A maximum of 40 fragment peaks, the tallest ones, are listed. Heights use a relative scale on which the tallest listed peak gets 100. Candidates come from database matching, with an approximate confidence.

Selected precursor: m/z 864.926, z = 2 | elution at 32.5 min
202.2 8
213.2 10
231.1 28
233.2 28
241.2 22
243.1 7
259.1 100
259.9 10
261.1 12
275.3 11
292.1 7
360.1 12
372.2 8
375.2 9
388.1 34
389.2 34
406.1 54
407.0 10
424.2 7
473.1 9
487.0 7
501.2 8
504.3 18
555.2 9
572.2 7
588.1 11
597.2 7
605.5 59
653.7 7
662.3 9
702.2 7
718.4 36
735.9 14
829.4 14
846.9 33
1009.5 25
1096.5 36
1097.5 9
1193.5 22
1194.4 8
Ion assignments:
275.3  y2
389.2  y3
504.3  y4
605.5  y5
718.4  y6
846.9  y7
424.2  y7^2
1009.5  y8
1096.5  y9
662.3  y11^2
735.9  y12^2
259.1  b2
406.1  b3
372.2  y3-NH3
829.4  y7-NH3
1193.5  y10-NH3
241.2  b2-H2O
388.1  b3-H2O
501.2  b4-H2O
702.2  b6-H2O
231.1  a2
407.0  b3+i
1097.5  y9+i
1194.4  y10-NH3+i
Sequences that fit:
1. EEFINSYQLTDNKK, secure
Modifications: none | Share of listed intensity explained: 79% | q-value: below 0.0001 | Protein: HTH-type transcriptional regulator PchR (pchR, P40762) | Position in protein: 88-101 | Protein's organism: Bacillus subtilis | Precursor neutral mass: 1727.837 Da | Residues the ladder does not order: I4-N5

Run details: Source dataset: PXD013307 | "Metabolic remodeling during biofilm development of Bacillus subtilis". The analysed material came from Bacillus subtilis subsp. subtilis NCIB 3610 = ATCC 6051 = DSM 10. Recorded for this sample: strain: NCIB 3610; material: pellicle biofilm cells; time: 28 h. Peptides were produced with trypsin as the protease. Fragmentation | HCD. MS2 resolution: low (0.5 m/z tolerance).